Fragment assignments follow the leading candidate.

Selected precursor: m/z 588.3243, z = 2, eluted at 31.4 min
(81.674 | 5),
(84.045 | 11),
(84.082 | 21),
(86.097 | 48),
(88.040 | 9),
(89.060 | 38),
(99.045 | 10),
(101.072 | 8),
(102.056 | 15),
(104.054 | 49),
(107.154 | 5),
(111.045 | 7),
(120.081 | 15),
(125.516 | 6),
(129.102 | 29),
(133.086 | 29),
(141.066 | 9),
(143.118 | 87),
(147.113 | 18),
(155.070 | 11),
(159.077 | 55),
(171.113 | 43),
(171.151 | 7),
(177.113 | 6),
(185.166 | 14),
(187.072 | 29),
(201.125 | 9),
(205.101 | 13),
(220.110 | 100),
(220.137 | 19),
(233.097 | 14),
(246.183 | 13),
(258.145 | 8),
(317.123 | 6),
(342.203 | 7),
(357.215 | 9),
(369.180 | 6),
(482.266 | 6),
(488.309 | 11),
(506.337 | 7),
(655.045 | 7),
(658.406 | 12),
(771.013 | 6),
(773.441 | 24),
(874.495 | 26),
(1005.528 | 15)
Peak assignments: {"84.05": "immonium E-H2O", "84.08": "immonium K-NH3", "86.10": "immonium L/I", "102.06": "immonium E", "104.05": "immonium M", "129.10": "y1-H2O", "143.12": "a2", "147.11": "y1", "171.11": "b2", "246.18": "y2", "342.20": "internal LEV", "357.22": "y3-H2O", "488.31": "y4", "658.41": "y6", "773.44": "y7", "874.50": "y8", "1005.53": "y9"}
Peptide call: AVMTN[+0.9840]GLLEVK
How sure: 99%
Alternatives: n/a
Modifications: deamidation on N5
Molecular formula: C51H90N12O17S
Calculated monoisotopic mass: 1174.6268 Da
Error: +6.2 ppm
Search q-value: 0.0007
Protein match: Heat shock protein (BN1205_022700, A0A125YY58)
Protein positions: 147-157
Residues the ladder does not order: A1-V2, G6-L7, L8-E9

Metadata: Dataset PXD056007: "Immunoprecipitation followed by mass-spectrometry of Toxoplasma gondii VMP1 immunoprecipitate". Organism of origin: Toxoplasma gondii RH. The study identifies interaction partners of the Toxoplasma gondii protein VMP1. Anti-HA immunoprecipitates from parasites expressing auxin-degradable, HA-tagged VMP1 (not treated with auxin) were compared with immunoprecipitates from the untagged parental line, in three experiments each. Conditions of this sample: strain: RH TIR1; material: tachyzoites grown in human foreskin fibroblasts; genotype: parental (RHTIR1); treatment: no auxin (IAA); time: 48 h post-infection; extract: anti-HA immunoprecipitate. Proteolysis: trypsin. Which instrument and fragmentation? Q Exactive HF and HCD.